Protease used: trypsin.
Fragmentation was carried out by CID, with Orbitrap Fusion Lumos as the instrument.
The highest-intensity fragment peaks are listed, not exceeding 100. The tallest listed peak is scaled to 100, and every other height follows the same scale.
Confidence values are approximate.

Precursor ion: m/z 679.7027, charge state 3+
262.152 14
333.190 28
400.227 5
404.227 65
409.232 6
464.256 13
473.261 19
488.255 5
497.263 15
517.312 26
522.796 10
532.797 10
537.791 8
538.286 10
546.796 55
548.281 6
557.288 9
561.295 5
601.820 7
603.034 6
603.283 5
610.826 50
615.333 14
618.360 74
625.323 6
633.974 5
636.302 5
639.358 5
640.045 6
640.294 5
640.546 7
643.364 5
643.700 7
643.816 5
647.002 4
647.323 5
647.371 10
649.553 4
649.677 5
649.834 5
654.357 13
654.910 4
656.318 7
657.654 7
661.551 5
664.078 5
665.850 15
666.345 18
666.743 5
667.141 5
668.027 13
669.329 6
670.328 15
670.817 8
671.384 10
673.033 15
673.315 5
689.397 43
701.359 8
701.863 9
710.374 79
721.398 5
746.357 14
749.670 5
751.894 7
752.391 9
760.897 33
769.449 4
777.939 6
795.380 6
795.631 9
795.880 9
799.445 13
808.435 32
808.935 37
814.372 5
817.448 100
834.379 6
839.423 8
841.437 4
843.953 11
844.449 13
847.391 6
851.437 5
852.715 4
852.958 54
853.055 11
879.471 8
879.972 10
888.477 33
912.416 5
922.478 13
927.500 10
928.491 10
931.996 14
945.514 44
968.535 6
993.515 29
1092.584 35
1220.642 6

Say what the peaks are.
y2 +SR at 262.152, y3 +A at 333.190, y4 +A at 404.227, y5 +I at 517.312, y6 +T at 618.360, y7 +A at 689.397, y8 2+ +Q at 409.232, y9 +Q at 945.514, y9 2+ at 473.261, y10 2+ +V at 522.796, b8 at 851.437, b9 +A at 922.478, b10 +A at 993.515, b10 2+ at 497.263, b11 +V at 1092.584, b11 2+ at 546.796, b12 +Q at 1220.642, b12 2+ at 610.826, b14 2+ +QA at 710.374, b15 2+ +T at 760.897, b17 2+ +IA at 852.958, b18 2+ +A at 888.477, b19 2+ +S at 931.996, y7-H2O at 671.384, y8-H2O at 799.445, y8-H2O 2+ at 400.227, y9-H2O at 927.500, y9-NH3 at 928.491, y9-H2O 2+ at 464.256, b10-H2O 2+ at 488.255, b11-H2O 2+ at 537.791, b11-NH3 2+ at 538.286, b12-H2O 2+ at 601.820, b13-H2O 2+ at 665.850, b13-NH3 2+ at 666.345, b14-NH3 2+ at 701.863, b15-H2O 2+ at 751.894, b15-NH3 2+ at 752.391, b16-H2O 2+ at 808.435, b16-NH3 2+ at 808.935, b17-H2O 2+ at 843.953, b17-NH3 2+ at 844.449, b18-H2O 2+ at 879.471, b18-NH3 2+ at 879.972

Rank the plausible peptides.
1) SNAQLHSLAAVQQATIAASR | high

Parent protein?
Polyhomeotic-like protein 1 (Phc1, Q64028), residues 63 to 82.

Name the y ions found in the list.
y2, y3, y4, y5, y6, y7, y8, y9 and y10.